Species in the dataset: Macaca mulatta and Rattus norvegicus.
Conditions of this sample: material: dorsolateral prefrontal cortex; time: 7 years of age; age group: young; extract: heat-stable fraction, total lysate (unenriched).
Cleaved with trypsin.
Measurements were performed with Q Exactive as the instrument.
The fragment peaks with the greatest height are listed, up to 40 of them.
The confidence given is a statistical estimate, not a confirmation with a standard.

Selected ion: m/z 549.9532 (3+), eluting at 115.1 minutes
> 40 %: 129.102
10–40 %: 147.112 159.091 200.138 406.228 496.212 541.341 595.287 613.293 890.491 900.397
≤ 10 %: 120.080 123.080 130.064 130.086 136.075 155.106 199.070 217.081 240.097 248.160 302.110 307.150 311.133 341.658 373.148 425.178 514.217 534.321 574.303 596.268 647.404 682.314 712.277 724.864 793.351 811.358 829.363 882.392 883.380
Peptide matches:
* AKWDAWNELKGTTK [confident, 99%]
Formula: C75H114N20O22
Precursor error: -2.4 ppm
Explained intensity: 53%
Bonds covered: 8 of 13
Fragment ions:
147.112: y1 +K
248.160: y2 +T
406.228: y4 +GT
534.321: y5 +K
647.404: y6 +L
890.491: y8 +NE
574.303: y10++ +AW
724.864: y12++ +WD
200.138: b2 +AK
129.102: y1-H2O
130.086: y1-NH3
373.148: WDA internal
159.091: immonium W